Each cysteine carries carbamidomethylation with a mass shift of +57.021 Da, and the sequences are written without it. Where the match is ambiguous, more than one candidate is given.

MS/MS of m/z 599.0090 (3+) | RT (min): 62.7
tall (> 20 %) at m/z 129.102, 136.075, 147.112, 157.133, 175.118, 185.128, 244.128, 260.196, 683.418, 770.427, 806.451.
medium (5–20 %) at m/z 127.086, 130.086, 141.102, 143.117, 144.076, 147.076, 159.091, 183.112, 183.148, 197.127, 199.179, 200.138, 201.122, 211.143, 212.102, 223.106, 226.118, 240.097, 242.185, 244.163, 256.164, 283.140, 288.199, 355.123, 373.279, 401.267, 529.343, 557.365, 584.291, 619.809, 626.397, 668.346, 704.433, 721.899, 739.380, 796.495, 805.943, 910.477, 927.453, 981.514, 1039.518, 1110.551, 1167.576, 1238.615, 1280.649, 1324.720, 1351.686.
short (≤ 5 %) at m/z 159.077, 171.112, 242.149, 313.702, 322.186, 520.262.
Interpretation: AIAPIRWDLEEQILK
Match confidence: 90%
Could also be: none
PTMs: none
Monoisotopic mass: 1794.0040 Da
Explained intensity: 42%
Cleavages seen: 6 of 14
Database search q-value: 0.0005
From protein: Uncharacterized protein (PTTT1_LOCUS42390, A0A8J9T3K4)
Position in protein: 126-140
Species: Phaeodactylum tricornutum
Precursor neutral mass: 1794.005 Da
Ion assignments:
m/z 147.11: y1+
m/z 260.20: y2+
m/z 373.28: y3+
m/z 721.90: y11++
m/z 770.43: y12++
m/z 805.94: y13++
m/z 185.13: b2+
m/z 256.16: b3+
m/z 129.10: y1-H2O+
m/z 130.09: y1-NH3+
m/z 242.19: y2-H2O+
m/z 157.13: a2+
m/z 668.35: int. PIRWD
m/z 159.09: Imm-W
m/z 806.45: y13++ isotope

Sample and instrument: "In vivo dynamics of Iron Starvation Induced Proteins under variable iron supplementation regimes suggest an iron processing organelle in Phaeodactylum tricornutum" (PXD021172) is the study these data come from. The biological source of the sample is Phaeodactylum tricornutum. Conditions of this sample: material: cells. Enzyme used for proteolysis: trypsin. Spectra were acquired on Q Exactive Plus.